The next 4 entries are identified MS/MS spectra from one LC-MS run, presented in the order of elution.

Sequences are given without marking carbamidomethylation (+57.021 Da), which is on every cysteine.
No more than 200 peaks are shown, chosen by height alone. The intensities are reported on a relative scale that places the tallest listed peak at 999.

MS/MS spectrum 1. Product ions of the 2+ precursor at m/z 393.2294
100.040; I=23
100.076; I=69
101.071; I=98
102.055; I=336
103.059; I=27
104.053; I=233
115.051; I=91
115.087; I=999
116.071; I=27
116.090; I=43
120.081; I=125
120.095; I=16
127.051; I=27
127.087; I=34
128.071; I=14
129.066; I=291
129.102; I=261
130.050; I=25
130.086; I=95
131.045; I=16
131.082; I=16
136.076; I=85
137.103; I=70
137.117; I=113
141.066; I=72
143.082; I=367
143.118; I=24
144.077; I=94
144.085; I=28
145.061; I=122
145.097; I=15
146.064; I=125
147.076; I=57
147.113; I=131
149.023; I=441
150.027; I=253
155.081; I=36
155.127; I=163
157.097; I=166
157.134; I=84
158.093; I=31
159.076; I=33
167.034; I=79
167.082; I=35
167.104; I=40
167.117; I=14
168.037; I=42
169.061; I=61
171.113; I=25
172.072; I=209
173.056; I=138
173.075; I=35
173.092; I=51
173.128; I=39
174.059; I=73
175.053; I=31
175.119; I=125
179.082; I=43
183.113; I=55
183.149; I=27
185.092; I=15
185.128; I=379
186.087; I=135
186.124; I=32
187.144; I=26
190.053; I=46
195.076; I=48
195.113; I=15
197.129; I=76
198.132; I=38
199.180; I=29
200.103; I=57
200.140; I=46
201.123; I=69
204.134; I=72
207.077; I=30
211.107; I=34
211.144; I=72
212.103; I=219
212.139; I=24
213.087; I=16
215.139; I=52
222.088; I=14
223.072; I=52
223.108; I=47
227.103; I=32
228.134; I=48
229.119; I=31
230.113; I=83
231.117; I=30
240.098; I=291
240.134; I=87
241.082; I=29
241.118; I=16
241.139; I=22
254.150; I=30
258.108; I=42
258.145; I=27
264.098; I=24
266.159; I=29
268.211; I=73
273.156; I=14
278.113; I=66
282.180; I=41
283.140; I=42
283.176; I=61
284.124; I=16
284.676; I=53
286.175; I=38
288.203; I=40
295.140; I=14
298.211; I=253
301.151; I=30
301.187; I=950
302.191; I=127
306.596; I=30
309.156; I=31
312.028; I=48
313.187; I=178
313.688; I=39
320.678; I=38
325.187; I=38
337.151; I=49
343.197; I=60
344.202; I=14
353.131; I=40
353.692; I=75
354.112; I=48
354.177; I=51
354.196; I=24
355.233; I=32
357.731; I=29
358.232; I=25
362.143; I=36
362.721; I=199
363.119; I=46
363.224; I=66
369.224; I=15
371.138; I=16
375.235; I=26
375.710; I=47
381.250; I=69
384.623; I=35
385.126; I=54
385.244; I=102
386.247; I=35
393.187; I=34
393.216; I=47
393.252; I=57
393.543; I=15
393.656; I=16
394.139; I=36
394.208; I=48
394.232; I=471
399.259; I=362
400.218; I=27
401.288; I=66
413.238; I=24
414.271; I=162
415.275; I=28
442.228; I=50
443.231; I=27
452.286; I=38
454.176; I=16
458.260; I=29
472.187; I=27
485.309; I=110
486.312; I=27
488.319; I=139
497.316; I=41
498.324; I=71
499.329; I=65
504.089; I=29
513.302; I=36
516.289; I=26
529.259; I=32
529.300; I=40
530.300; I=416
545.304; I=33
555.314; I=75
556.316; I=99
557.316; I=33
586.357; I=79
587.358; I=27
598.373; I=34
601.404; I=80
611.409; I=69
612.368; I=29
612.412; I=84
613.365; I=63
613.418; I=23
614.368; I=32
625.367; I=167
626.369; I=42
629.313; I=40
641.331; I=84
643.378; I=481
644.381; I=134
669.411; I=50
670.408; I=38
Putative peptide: [Carbamyl]-VGTALPGK - secure, 99%
PTMs: carbamylation on the N-terminus
Elemental formula: C34H60N10O11
Monoisotopic mass: 784.4443 Da
Matched intensity: 32%
Annotation: 115.087 is a(1), 116.090 is a(1) 13C, 129.102 is y(1)-H2O, 130.086 is y(1)-NH3, 143.082 is b(1), 144.085 is b(1) 13C, 147.113 is y(1), 186.124 is y(2)-H2O, 200.103 is b(2), 204.134 is y(2), 212.103 is internal-GTA-H2O, 230.113 is internal-GTA, 231.117 is internal-GTA 13C, 273.156 is a(3), 282.180 is internal-ALP, 283.140 is b(3)-H2O, 283.176 is y(3)-H2O, 284.676 is y(6)-H2O 2+, 286.175 is internal-TAL, 301.151 is b(3), 301.187 is y(3), 302.191 is y(3) 13C, 313.187 is y(7)-H2O 2+, 313.688 is y(7)-H2O 2+ 13C, 343.197 is internal-GTAL, 344.202 is internal-GTAL 13C, 354.177 is b(4)-H2O, 414.271 is y(4), 415.275 is y(4) 13C, 485.309 is y(5), 486.312 is y(5) 13C, 586.357 is y(6), 587.358 is y(6) 13C, 625.367 is y(7)-H2O, 626.369 is y(7)-H2O 13C, 643.378 is y(7), 644.381 is y(7) 13C

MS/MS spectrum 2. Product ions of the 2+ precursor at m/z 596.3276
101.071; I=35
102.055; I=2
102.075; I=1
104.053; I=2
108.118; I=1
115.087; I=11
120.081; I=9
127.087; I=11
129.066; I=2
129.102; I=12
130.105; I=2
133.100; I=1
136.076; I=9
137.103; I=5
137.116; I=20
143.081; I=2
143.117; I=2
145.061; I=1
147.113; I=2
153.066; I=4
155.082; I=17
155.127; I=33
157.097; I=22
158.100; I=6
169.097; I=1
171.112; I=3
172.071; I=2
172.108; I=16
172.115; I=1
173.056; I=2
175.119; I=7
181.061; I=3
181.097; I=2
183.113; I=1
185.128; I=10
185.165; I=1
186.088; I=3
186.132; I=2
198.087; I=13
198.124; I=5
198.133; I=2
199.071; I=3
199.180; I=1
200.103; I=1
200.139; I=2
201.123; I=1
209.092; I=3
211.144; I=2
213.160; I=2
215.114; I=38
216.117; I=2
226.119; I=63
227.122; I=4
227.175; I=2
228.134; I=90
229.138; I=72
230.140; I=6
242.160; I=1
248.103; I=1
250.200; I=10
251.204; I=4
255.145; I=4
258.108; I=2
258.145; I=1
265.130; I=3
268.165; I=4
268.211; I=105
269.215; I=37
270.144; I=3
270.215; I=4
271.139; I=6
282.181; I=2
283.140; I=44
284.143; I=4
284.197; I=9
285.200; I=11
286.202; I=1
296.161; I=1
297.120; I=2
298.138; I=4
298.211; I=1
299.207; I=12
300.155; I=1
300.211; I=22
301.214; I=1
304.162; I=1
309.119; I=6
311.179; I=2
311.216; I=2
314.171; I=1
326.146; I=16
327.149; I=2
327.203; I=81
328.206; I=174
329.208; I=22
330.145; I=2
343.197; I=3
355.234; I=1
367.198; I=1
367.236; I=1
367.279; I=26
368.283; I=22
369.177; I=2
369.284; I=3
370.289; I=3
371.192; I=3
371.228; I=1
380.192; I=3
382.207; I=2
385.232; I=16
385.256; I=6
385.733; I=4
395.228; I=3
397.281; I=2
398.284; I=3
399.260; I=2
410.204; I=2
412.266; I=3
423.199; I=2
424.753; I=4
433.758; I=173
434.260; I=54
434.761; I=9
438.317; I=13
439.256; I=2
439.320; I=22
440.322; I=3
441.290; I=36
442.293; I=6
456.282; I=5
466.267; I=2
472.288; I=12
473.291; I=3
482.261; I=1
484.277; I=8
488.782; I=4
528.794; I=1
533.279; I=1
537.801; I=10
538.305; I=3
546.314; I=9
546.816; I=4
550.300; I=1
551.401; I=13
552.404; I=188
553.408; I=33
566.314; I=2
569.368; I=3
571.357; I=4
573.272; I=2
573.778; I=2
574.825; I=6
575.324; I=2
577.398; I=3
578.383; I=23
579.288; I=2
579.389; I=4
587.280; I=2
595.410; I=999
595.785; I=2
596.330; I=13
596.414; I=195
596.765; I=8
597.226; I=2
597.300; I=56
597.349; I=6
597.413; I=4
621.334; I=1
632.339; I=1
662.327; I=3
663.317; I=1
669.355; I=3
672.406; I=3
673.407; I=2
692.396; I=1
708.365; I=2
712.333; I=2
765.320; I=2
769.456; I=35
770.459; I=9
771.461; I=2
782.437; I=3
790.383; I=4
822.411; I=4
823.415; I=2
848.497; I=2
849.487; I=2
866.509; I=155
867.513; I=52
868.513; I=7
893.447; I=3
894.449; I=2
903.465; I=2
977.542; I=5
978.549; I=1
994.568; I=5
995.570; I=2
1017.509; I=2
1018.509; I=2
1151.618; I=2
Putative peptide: [Carbamyl]-GPQPPTVSPIR - secure, 99%
PTMs: carbamylation on the N-terminus
Elemental formula: C52H86N16O16
Monoisotopic mass: 1190.6408 Da
Matched intensity: 20%
Annotation: 101.071 is Q immonium, 102.075 is Q immonium 13C, 175.119 is y(1), 198.087 is b(2), 296.161 is internal-PPT, 309.119 is b(3)-NH3, 326.146 is b(3), 327.149 is b(3) 13C, 385.232 is y(7) 2+, 385.256 is y(3), 385.733 is y(7) 2+ 13C, 395.228 is internal-PPTV, 423.199 is b(4), 424.753 is y(8)-H2O 2+, 433.758 is y(8) 2+, 434.260 is y(8) 2+ 13C, 434.761 is y(8) 2+ 13C2, 472.288 is y(4), 473.291 is y(4) 13C, 482.261 is internal-PPTVS, 488.782 is y(9)-H2O 2+, 537.801 is y(10)-NH3 2+, 538.305 is y(10)-NH3 2+ 13C, 546.314 is y(10) 2+, 546.816 is y(10) 2+ 13C, 571.357 is y(5), 596.330 is precursor 2+, 672.406 is y(6), 673.407 is y(6) 13C, 769.456 is y(7), 770.459 is y(7) 13C, 771.461 is y(7) 13C2, 848.497 is y(8)-H2O, 849.487 is y(8)-NH3, 866.509 is y(8), 867.513 is y(8) 13C, 868.513 is y(8) 13C2, 977.542 is y(9)-NH3, 978.549 is y(9)-NH3 13C, 994.568 is y(9), 995.570 is y(9) 13C

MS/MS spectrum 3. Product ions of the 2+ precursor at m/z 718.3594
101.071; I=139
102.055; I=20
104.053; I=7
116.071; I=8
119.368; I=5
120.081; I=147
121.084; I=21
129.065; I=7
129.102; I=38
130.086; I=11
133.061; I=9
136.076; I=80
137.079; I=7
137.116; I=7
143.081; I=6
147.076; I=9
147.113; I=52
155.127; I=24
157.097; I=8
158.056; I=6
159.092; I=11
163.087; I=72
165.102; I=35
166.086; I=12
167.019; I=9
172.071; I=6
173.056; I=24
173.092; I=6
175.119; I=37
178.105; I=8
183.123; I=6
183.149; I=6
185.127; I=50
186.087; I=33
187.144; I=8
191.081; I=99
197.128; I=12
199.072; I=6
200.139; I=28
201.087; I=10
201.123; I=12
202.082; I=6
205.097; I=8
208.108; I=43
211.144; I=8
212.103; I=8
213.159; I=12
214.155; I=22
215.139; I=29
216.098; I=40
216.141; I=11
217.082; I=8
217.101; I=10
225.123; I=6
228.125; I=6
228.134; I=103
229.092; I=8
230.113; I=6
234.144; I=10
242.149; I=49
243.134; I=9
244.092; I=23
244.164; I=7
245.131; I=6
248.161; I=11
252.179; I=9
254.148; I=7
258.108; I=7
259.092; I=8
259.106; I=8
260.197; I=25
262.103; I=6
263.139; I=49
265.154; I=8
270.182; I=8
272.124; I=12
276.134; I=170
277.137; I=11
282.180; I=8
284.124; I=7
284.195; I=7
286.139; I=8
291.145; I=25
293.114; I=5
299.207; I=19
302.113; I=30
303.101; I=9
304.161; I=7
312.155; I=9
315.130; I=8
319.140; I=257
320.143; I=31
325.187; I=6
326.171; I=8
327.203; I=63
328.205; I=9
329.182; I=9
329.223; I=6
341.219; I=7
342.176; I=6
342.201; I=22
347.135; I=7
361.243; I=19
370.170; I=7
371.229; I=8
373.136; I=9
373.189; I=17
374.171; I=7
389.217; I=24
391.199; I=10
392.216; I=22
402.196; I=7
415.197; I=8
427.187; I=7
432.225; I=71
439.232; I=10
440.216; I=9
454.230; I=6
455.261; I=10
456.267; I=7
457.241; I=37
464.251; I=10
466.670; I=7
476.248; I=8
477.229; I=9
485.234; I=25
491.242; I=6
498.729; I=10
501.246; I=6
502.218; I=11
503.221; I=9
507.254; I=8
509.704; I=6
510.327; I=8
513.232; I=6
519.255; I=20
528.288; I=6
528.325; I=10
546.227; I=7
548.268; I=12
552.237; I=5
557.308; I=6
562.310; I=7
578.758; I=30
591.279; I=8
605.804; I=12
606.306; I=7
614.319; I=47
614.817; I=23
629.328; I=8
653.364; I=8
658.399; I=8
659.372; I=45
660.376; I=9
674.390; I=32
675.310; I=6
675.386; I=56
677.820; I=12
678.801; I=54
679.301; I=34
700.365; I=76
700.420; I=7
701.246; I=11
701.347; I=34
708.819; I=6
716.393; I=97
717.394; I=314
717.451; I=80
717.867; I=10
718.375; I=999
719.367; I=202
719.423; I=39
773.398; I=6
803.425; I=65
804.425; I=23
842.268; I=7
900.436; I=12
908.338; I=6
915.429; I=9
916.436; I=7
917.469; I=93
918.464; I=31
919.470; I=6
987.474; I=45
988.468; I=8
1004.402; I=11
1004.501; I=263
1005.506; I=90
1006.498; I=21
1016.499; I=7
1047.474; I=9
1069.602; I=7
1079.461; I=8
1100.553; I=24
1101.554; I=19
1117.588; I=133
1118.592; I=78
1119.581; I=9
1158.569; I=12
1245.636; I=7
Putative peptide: [Carbamyl]-FQLSNSGPNSTIK - probable, 90%
PTMs: carbamylation on the N-terminus
Elemental formula: C61H98N18O22
Monoisotopic mass: 1434.7103 Da
Matched intensity: 38%
Annotation: 101.071 is Q immonium, 120.081 is F immonium, 121.084 is F immonium 13C, 129.102 is y(1)-H2O, 130.086 is y(1)-NH3, 147.113 is y(1), 163.087 is a(1), 187.144 is internal-TI-CO, 191.081 is b(1), 197.128 is internal-TI-H2O, 201.123 is internal-LS, 202.082 is internal-SN, 212.103 is internal-PN, 214.155 is internal-QL-CO, 215.139 is internal-TI, 216.141 is internal-TI 13C, 242.149 is internal-QL, 259.106 is internal-NSG, 260.197 is y(2), 291.145 is a(2), 302.113 is b(2)-NH3, 319.140 is b(2), 320.143 is b(2) 13C, 329.182 is internal-QLS, 361.243 is y(3), 402.196 is internal-LSNS, 415.197 is b(3)-NH3, 432.225 is b(3), 501.246 is b(4)-H2O, 519.255 is b(4), 614.319 is y(12)-H2O 2+, 614.817 is y(12)-H2O 2+ 13C, 659.372 is y(6), 660.376 is y(6) 13C, 716.393 is y(7), 803.425 is y(8), 804.425 is y(8) 13C, 900.436 is y(9)-NH3, 917.469 is y(9), 918.464 is y(9) 13C, 919.470 is y(9) 13C2, 987.474 is y(10)-NH3, 1004.501 is y(10), 1005.506 is y(10) 13C, 1100.553 is y(11)-NH3, 1101.554 is y(11)-NH3 13C, 1117.588 is y(11), 1118.592 is y(11) 13C, 1245.636 is y(12)

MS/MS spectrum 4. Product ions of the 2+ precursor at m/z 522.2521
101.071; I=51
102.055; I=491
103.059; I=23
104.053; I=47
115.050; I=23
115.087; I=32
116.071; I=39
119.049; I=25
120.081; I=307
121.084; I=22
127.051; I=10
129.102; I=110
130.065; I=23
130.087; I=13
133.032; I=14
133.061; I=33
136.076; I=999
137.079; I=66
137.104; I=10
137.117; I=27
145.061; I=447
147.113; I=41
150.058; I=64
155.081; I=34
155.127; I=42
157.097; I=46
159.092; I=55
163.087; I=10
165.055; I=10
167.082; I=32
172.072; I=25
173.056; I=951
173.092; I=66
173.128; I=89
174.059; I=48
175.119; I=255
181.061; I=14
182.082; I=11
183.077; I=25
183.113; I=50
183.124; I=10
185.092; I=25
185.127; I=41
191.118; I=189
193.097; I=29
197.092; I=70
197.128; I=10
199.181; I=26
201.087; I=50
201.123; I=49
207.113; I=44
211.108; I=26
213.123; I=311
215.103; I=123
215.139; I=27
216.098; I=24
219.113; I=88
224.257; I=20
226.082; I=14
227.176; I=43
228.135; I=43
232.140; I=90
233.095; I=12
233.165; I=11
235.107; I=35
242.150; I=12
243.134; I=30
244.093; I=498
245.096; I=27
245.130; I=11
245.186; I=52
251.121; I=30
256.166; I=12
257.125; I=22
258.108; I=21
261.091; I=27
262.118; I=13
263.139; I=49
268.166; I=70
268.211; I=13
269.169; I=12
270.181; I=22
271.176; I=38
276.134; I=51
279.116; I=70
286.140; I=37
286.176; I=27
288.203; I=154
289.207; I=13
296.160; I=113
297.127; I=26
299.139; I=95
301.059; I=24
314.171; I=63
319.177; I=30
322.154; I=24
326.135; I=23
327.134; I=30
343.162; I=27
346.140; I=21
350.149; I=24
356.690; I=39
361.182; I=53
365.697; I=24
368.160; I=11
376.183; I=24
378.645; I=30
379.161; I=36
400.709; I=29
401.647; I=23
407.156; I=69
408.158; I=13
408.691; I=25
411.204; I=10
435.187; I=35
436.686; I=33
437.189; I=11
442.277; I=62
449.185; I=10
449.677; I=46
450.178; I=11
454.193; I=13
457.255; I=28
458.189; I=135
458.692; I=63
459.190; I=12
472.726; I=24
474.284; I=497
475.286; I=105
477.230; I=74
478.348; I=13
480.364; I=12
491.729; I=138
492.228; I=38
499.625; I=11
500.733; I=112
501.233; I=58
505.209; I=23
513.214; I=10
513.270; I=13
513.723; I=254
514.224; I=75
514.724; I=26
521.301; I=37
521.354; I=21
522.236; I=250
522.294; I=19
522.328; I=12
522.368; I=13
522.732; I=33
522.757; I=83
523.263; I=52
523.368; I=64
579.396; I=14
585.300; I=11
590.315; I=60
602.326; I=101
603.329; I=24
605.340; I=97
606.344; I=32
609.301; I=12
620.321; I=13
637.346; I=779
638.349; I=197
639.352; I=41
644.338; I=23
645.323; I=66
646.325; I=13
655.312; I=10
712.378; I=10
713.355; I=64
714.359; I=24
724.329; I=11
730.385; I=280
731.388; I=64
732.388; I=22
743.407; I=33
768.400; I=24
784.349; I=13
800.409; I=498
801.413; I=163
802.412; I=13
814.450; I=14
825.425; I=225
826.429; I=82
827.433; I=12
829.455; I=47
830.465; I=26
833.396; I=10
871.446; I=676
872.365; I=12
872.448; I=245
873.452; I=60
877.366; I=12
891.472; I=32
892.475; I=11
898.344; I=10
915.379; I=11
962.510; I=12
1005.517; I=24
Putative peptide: [Carbamyl]-EAYYWLR - secure, 99%
PTMs: carbamylation on the N-terminus
Elemental formula: C50H66N12O13
Monoisotopic mass: 1042.4872 Da
Matched intensity: 52%
Annotation: 102.055 is E immonium, 103.059 is E immonium 13C, 136.076 is Y immonium, 137.079 is Y immonium 13C, 145.061 is a(1), 159.092 is W immonium, 173.056 is b(1), 174.059 is b(1) 13C, 175.119 is y(1), 207.113 is internal-AY-CO, 216.098 is a(2), 226.082 is b(2)-H2O, 235.107 is internal-AY, 244.093 is b(2), 245.096 is b(2) 13C, 271.176 is y(2)-NH3, 288.203 is y(2), 289.207 is y(2) 13C, 299.139 is internal-YY-CO, 319.177 is y(4) 2+, 322.154 is internal-YW-CO, 327.134 is internal-YY, 350.149 is internal-YW, 379.161 is a(3), 400.709 is y(5) 2+, 407.156 is b(3), 408.158 is b(3) 13C, 457.255 is y(3)-NH3, 474.284 is y(3), 475.286 is y(3) 13C, 513.214 is internal-YYW, 620.321 is y(4)-NH3, 637.346 is y(4), 638.349 is y(4) 13C, 639.352 is y(4) 13C2, 800.409 is y(5), 801.413 is y(5) 13C, 802.412 is y(5) 13C2, 871.446 is y(6), 872.448 is y(6) 13C, 873.452 is y(6) 13C2

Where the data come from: Species of origin: Homo sapiens. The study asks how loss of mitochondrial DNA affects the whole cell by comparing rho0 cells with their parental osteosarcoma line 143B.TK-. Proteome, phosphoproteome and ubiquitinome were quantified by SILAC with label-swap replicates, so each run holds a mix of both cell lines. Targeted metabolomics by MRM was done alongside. Sample conditions: material: cells; strain: 143B.TK- and its rho0 derivative (mixed); method: SILAC labelling, Q Exactive; silac mix: rho0 cells versus parental 143B.TK- cells. The enzyme used for digestion was trypsin. Tandem mass spectra were obtained by HCD.